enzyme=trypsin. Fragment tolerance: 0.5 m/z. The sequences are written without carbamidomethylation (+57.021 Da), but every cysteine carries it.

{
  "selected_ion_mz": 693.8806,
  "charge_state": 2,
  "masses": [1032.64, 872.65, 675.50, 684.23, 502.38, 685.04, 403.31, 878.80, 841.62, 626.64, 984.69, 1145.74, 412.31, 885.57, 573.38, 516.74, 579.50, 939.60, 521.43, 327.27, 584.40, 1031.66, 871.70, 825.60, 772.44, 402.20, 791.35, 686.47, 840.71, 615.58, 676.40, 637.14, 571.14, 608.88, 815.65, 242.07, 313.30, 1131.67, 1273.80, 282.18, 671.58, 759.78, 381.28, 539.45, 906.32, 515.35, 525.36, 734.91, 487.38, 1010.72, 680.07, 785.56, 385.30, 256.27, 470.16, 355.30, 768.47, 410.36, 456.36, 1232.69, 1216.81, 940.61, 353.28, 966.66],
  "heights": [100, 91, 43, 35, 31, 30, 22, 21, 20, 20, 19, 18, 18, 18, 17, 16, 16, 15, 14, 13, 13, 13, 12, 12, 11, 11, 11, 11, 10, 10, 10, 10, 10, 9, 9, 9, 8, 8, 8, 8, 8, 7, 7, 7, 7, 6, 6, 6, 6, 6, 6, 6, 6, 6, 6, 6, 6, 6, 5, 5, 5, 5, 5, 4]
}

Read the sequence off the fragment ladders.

The precursor has m/z 693.8806 and charge 2+, which gives a neutral mass of 1385.747 Da.

The y series goes from the C-terminus, and its starting value is water plus a proton (19.018):
y 256.27: +237.25 = an unassigned stretch
y 403.31: +147.04 = F
y 502.38: +99.07 = V
y 615.58: +113.20 = L/I
y 686.47: +70.89 = A
y 815.65: +129.18 = E
y 872.65: +57.00 = G
y 1032.64: +159.99 = C(+57.02)
y 1145.74: +113.10 = L/I
y 1216.81: +71.07 = A
y 1273.80: +56.99 = G
Delta (MH+ - last y): 112.95 = L/I

b series (read from the N-terminus; start 1.007, a proton):
b 355.30: +354.29 = an unassigned stretch
b 515.35: +160.05 = C(+57.02)
b 772.44: +257.09 = a gap consistent with A + W, or C(+57.02) + P, or E + K/Q, or R + T
b 885.57: +113.13 = L/I
b 984.69: +99.12 = V
b 1131.67: +146.98 = F
b 1232.69: +101.02 = T
MH+ - H2O - last b ion: 136.05 = an unassigned stretch

Sequence with mass gaps: LGALCGEALVFT[gap 136.05]. I and L are not distinguished.

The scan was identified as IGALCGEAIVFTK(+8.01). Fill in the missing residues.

136.05: K(+8.01), 136.109 by calculation
The peptide's calculated mass is 1385.747 Da.

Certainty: 99%
Peak identities:
256.27 → y2
327.27 → a4
355.30 → b4
385.30 → y3-H2O
403.31 → y3
487.38 → a5
502.38 → y4
515.35 → b5
573.38 → y10²⁺
608.88 → y11²⁺
615.58 → y5
686.47 → y6
772.44 → b8
815.65 → y7
872.65 → y8
885.57 → b9
966.66 → b10-H2O
984.69 → b10
1032.64 → y9
1131.67 → b11
1145.74 → y10
1216.81 → y11
1232.69 → b12
1273.80 → y12